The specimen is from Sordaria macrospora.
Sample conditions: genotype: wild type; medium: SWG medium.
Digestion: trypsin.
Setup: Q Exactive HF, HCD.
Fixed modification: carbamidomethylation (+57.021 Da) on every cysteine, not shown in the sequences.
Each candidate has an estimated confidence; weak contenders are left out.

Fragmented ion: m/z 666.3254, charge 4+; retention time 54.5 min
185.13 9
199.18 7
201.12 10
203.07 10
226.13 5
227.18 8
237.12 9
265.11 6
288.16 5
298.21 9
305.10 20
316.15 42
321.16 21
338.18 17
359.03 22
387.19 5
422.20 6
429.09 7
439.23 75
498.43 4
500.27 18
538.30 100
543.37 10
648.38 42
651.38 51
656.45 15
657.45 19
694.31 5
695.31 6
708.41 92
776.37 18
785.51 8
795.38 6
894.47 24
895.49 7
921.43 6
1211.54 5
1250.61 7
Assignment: SDILAVHEFTHGAM[Oxidation]ENWGLVTYR
Estimated confidence: 0.90
Modifications: oxidation on M14
Chemical formula: C119H176N32O36S
Precursor mass error: +3.0 ppm
Bond coverage: 10 of 22
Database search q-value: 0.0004
From protein: Leukotriene A-4 hydrolase homolog (SMACR_09169, A0A8S9A0X3)
Protein positions: 409-431
Organism: Sordaria macrospora
Precursor neutral mass: 2661.272 Da
Explained peaks: int. LA 185.13 | int. IL-CO 199.18 | int. VT 201.12 | b2+ 203.07 | int. IL 227.18 | a3+ 288.16 | int. ILA 298.21 | b3+ 316.15 | y2-NH3+ 321.16 | y2+ 338.18 | y3-NH3+ 422.20 | y3+ 439.23 | b5+ 500.27 | y4+ 538.30 | y5+ 651.38 | y6+ 708.41 | y7+ 894.47 | b11+ 1250.61